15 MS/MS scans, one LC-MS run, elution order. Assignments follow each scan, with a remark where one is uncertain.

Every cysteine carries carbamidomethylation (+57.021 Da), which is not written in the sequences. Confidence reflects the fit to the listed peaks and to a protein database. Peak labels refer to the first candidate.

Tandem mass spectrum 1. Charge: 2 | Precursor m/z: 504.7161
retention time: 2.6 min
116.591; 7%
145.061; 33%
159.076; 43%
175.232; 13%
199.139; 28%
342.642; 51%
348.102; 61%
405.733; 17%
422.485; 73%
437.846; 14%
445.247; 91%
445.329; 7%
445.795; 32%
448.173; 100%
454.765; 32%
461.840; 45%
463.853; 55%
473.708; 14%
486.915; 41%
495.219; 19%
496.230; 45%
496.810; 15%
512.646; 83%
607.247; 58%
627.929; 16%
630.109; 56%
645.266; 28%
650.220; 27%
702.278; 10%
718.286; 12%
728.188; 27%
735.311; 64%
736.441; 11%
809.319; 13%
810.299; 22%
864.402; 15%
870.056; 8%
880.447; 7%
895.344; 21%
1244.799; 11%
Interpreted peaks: 607.247: y5, 735.311: y6 +Q, 895.344: y7 +C, 448.173: y7++, 645.266: b5, 702.278: b6 +G, 718.286: y6-NH3
Match: LCQNEGCK
Certainty: very strong
Close rivals: none in contention
Cleavages seen: 5 of 7
Order not fixed by the main ion series: N4-E5, C7-K8

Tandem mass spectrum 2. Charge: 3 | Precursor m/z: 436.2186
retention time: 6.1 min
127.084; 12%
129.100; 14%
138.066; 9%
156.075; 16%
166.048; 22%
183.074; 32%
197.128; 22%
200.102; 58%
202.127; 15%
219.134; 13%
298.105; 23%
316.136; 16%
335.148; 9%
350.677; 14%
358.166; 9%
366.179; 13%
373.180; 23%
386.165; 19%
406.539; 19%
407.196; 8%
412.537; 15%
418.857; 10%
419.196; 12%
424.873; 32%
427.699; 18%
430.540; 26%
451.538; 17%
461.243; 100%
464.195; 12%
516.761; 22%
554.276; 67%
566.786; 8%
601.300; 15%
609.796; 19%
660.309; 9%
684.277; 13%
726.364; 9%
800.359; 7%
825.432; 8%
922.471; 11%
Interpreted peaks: 461.243: y9++, 554.276: y11++ +GE, 412.537: y12+++ +Q, 200.102: b2 +AQ, 386.165: b4 +GE, 516.761: y10-H2O++, 609.796: y12-NH3++, 183.074: b2-NH3, 430.540: prec-NH3+++, 197.128: internal PV
Match: AQGEPVAGHESPK
Certainty: weak
Close rivals: none in contention

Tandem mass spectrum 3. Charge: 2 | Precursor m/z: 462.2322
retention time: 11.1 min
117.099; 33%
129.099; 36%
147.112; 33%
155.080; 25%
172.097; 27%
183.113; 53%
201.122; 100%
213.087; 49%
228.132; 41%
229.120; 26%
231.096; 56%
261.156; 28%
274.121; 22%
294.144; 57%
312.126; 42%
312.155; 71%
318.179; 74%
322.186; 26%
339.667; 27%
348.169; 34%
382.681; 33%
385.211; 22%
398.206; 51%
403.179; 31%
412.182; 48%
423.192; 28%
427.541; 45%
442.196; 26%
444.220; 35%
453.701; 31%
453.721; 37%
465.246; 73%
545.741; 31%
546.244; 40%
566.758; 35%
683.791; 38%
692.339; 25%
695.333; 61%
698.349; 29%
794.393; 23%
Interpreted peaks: 147.112: y1 +K, 261.156: y2 +N, 318.179: y3 +G, 465.246: y4 +F, 695.333: y6 +TE, 348.169: y6++, 794.393: y7 +V, 229.120: b2 +EV, 312.155: b3-H2O, 201.122: a2, 453.721: prec-NH3++
Match: EVTEFGNK
Certainty: strong
Close rivals: none in contention
Cleavages seen: 6 of 7
Order not fixed by the main ion series: T3-E4

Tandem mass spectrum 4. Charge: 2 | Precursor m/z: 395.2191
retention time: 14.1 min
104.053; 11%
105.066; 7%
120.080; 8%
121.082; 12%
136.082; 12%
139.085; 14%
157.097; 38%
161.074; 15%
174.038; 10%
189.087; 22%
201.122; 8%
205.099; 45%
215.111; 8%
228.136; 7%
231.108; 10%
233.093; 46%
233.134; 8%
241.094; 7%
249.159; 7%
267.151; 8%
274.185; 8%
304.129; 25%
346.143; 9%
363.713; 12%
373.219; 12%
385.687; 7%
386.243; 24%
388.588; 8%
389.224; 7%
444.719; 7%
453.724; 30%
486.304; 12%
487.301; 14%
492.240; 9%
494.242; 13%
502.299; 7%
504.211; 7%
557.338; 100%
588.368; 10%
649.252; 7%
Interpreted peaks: 373.219: y3 +TPR, 486.304: y4 +I, 557.338: y5 +A, 233.093: b2 +TM, 304.129: b3 +A, 205.099: a2, 104.053: Imm-M
Match: TMAITPR
Certainty: strong
Close rivals: none in contention
Cleavages seen: 3 of 6
Order not fixed by the main ion series: T1-M2, T5-R7

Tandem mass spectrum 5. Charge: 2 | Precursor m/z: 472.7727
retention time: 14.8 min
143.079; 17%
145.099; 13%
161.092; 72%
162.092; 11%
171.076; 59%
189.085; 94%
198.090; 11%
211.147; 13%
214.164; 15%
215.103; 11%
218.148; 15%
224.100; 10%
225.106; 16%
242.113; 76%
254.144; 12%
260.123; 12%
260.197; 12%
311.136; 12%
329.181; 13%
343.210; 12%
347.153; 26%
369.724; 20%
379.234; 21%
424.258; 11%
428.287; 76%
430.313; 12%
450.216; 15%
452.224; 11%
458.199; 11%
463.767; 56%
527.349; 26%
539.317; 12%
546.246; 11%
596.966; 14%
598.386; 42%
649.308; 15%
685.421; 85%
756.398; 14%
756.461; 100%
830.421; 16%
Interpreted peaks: 685.421: y5, 343.210: y5++, 756.461: y6 +A, 189.085: b2 +TS, 260.123: b3 +A, 369.724: y6-H2O++, 171.076: b2-H2O, 242.113: b3-H2O, 161.092: a2, 463.767: prec-H2O++
Match: TSARTRPR
Certainty: weak
Close rivals: none in contention

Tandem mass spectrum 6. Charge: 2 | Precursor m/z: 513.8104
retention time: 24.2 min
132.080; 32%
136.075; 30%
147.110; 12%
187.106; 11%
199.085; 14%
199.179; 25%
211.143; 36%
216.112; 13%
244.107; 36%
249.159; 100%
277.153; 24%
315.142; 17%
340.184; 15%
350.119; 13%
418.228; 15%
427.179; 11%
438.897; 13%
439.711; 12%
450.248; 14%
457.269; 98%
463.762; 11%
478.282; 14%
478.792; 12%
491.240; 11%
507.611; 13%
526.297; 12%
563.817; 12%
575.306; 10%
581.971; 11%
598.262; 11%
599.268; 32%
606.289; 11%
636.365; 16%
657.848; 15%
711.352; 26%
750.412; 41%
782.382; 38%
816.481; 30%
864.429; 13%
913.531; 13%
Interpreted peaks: 147.110: y1 +K, 816.481: y7, 913.531: y8 +P, 457.269: y8++, 211.143: b2 +LP, 340.184: b3 +E
Match: LPEIVVQTK
Certainty: strong
Close rivals: none in contention
Cleavages seen: 4 of 8
Order not fixed by the main ion series: I4-T8

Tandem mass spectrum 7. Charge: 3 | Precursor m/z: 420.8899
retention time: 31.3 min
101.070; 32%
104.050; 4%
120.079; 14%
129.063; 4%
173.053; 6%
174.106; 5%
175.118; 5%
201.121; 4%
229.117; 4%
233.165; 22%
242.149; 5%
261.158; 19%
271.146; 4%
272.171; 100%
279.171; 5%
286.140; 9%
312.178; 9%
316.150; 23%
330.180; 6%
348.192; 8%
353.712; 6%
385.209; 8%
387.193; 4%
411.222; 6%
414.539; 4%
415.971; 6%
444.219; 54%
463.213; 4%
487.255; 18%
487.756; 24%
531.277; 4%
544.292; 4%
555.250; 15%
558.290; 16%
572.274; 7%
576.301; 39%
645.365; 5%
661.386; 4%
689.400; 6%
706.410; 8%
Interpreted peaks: 175.118: y1 +R, 272.171: y2 +P, 387.193: y3 +D, 444.219: y4 +G, 572.274: y5 +Q, 261.158: b2 +FL, 348.192: b3 +S, 576.301: b5 +LD, 689.400: b6 +L, 555.250: y5-NH3, 330.180: b3-H2O, 558.290: b5-H2O, 233.165: a2, 661.386: a6, 173.053: internal GD, 201.121: internal LS, 229.117: internal LD, 242.149: internal LQ, 316.150: internal SLD, 101.070: Imm-Q, 120.079: Imm-F
Match: FLSLDLQGDPR
Certainty: very strong
Close rivals: none in contention
Cleavages seen: 8 of 10
Order not fixed by the main ion series: F1-L2, L4-D5

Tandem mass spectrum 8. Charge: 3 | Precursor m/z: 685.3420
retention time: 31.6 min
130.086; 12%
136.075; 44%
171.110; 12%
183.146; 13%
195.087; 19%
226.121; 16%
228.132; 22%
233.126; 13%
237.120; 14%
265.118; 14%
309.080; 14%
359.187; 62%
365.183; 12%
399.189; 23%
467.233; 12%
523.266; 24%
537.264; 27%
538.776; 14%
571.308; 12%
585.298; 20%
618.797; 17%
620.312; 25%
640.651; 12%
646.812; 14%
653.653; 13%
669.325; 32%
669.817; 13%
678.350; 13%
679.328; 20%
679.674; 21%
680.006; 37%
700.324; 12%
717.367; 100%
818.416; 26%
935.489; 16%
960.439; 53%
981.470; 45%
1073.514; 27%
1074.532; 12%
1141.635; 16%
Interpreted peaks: 620.312: y6, 717.367: y7 +P, 359.187: y7++, 818.416: y8 +T, 981.470: y9 +Y, 585.298: b5, 700.324: b6 +D, 399.189: b7++ +P, 960.439: b8 +Y, 1073.514: b9 +I, 537.264: b9++, 618.797: b10++ +Y, 669.325: b11++ +T, 538.776: y10-H2O++, 226.121: b2-NH3, 679.328: prec-H2O+++, 228.132: internal NI, 265.118: internal YT, 136.075: Imm-Y
Match: NKDNIDPYIYTPFGSGPR
Certainty: strong
Close rivals: none in contention
Cleavages seen: 8 of 17
Order not fixed by the main ion series: N1-I5, F13-R18

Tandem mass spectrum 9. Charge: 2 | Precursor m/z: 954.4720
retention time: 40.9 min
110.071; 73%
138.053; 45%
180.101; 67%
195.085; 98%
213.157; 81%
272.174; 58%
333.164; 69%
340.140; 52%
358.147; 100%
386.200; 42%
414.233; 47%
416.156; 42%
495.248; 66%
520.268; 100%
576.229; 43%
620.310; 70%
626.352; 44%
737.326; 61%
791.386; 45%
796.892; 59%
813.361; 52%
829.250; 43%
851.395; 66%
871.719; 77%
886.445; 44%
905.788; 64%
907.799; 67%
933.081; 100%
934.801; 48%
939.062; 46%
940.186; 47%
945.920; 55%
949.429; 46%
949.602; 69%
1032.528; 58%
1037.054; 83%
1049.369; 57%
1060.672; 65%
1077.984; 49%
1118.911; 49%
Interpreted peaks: 737.326: y6, 195.085: b2 +HG, 358.147: b3 +Y, 340.140: b3-H2O, 110.071: Imm-H
Match: HGYPLIIYDVFPDACK
Certainty: weak
Close rivals: none in contention

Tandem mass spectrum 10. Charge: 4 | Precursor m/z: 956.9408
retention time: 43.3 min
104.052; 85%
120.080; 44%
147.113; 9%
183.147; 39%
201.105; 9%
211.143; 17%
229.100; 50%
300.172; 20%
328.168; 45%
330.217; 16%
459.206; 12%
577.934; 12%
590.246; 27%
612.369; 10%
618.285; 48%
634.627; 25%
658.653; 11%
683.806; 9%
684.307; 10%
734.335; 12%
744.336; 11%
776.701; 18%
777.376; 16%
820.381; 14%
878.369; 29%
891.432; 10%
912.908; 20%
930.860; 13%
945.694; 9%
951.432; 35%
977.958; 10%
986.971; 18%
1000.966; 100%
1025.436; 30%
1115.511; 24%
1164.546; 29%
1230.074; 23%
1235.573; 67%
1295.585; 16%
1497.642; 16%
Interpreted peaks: 147.113: y1 +K, 878.369: y8, 1025.436: y9 +F, 1235.573: y11 +PL, 618.285: y11++, 683.806: y12++ +M, 1497.642: y13 +M, 912.908: y16++ +PMV, 951.432: b18++, 634.627: b18+++, 1000.966: b19++ +V, 1164.546: b22++ +PMV, 776.701: b22+++, 1230.074: b23++ +M, 820.381: b23+++, 1295.585: b24++ +M, 201.105: b2-H2O, 183.147: internal PL-CO, 211.143: internal PL, 229.100: internal PM, 328.168: internal VPM, 459.206: internal PMVM, 590.246: internal PMVMM, 104.052: Imm-M, 120.080: Imm-F, 684.307: y12++ iso1
Match: AFITHAGSHGVYESICNGVPMVMMPLFGDQMDNAK
Certainty: weak
Close rivals: none in contention

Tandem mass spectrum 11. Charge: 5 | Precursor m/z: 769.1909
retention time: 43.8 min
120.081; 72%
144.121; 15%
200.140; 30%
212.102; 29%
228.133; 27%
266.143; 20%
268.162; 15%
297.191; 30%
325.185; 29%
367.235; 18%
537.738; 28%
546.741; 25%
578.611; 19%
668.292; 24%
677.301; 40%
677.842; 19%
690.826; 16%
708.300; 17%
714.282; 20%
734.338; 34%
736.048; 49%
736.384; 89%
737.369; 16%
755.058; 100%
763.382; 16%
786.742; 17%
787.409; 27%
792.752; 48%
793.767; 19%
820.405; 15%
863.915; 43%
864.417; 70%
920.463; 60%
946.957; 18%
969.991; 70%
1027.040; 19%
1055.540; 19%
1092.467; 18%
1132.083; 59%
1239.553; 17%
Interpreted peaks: 763.382: y12++, 820.405: y13++ +N, 863.915: y14++ +S, 920.463: y15++ +L, 969.991: y16++ +V, 736.048: y19+++ +PGI, 1132.083: y20++ +G, 755.058: y20+++, 792.752: y21+++ +I, 1092.467: b10, 546.741: b10++, 1239.553: b11 +F, 677.301: b12++ +N, 537.738: b10-H2O++, 668.292: b12-H2O++, 200.140: internal NI-CO, 212.102: internal PN, 228.133: internal NI, 325.185: internal IGPG, 367.235: internal PGIV, 120.081: Imm-F, 736.384: y19+++ iso1, 864.417: y14++ iso1
Match: DPNPMHIDATFNIIGPGIVLSNPDRPCHQIDLFK
Certainty: strong
Close rivals: none in contention
Cleavages seen: 11 of 33
Order not fixed by the main ion series: D1-T10, P16-I18, P23-K34

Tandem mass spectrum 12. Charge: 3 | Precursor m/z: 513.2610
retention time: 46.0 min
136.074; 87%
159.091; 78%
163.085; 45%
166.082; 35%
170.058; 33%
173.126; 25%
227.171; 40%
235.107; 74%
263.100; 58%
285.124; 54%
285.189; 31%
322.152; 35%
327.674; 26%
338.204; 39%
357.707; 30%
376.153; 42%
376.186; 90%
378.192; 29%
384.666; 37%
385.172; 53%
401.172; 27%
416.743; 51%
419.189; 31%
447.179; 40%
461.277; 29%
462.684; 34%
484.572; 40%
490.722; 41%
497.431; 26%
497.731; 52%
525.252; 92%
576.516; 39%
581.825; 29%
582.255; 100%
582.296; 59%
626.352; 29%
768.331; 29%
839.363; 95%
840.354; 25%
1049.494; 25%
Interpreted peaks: 419.189: y3 +EDR, 582.255: y4 +Y, 768.331: y5 +W, 384.666: y5++, 839.363: y6 +A, 1049.494: y8 +PI, 525.252: y8++, 263.100: b2 +DF, 376.186: b3 +L, 401.172: y3-H2O, 376.153: y5-NH3++, 235.107: a2, 136.074: Imm-Y, 159.091: Imm-W
Match: DFLIPIAWYEDR
Certainty: very strong
Close rivals: none in contention
Cleavages seen: 7 of 11
Order not fixed by the main ion series: D1-F2, P5-I6, E10-R12

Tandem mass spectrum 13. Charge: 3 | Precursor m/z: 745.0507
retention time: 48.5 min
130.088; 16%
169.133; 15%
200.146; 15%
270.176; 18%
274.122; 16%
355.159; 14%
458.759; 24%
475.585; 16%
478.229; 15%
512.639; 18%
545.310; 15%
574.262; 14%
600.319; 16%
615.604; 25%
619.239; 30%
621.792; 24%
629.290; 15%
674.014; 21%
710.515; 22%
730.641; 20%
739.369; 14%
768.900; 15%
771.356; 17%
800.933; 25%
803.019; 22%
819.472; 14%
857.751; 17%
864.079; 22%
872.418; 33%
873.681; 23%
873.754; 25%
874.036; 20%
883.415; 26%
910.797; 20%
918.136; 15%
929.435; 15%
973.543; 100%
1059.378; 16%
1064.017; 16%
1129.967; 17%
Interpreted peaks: 819.472: y7, 458.759: y8++ +P, 973.543: y9 +G, 771.356: b6, 872.418: b7 +T, 929.435: b8 +G, 130.088: y1-NH3, 739.369: prec-NH3+++
Match: NWIEEVTGMSIGPNFQLGLK
Certainty: strong
Close rivals: none in contention
Cleavages seen: 6 of 19
Order not fixed by the main ion series: N1-V6, M9-I11, N14-K20

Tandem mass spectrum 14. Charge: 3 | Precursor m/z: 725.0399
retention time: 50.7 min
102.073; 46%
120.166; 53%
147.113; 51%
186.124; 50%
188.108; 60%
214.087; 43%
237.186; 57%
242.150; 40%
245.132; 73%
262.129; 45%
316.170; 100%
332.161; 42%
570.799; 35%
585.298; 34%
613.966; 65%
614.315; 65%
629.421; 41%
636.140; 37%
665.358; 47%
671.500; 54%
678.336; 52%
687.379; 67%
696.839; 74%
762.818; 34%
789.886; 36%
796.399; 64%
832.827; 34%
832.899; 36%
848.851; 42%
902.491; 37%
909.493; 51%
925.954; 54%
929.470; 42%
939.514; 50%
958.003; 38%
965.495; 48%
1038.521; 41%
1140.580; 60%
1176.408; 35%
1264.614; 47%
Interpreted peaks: 147.113: y1 +K, 665.358: y5, 796.399: y6 +M, 909.493: y7 +L, 1038.521: y8 +E, 929.470: y15++, 245.132: b2 +LM, 316.170: b3 +A, 1264.614: b11, 332.161: internal APY
Match: LMAPYTPFLTELMYQNLK
Certainty: strong
Close rivals: none in contention
Cleavages seen: 7 of 17
Order not fixed by the main ion series: L1-M2, P4-T10, Y14-L17

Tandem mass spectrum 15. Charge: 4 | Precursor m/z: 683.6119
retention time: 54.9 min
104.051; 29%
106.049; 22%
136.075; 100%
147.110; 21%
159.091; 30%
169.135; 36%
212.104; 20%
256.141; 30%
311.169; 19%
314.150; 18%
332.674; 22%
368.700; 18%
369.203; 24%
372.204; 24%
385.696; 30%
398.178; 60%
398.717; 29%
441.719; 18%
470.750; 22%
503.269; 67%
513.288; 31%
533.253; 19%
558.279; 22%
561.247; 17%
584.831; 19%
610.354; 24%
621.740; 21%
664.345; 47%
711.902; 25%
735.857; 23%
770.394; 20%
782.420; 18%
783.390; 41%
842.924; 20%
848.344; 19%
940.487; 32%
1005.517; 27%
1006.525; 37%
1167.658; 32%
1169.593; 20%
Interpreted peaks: 147.110: y1 +K, 664.345: y5, 332.674: y5++, 1005.517: y8 +PLM, 503.269: y8++, 783.390: y12++, 610.354: b6, 770.394: b7 +C, 385.696: b7++, 940.487: b9 +GI, 470.750: b9++, 782.420: b14++, 561.247: internal PWNY, 104.051: Imm-M, 136.075: Imm-Y, 159.091: Imm-W
Match: KEPVGVCGIIIPWNYPLMMLSWK
Certainty: strong
Close rivals: none in contention
Cleavages seen: 8 of 22
Order not fixed by the main ion series: K1-V6, G8-I9, P12-N14, P16-M18, M19-W22

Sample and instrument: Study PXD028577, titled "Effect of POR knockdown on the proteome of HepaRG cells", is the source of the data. Material from Homo sapiens was analysed. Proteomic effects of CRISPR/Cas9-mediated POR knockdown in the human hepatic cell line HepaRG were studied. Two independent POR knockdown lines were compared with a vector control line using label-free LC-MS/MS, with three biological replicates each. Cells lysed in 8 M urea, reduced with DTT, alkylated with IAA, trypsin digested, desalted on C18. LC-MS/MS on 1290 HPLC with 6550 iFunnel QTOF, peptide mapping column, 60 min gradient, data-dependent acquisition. Conditions of this sample: strain: HepaRG; material: differentiated HepaRG cells; genotype: vector control. Proteolysis was carried out with trypsin. MS/MS acquired on 6550 iFunnel Q-TOF LC/MS.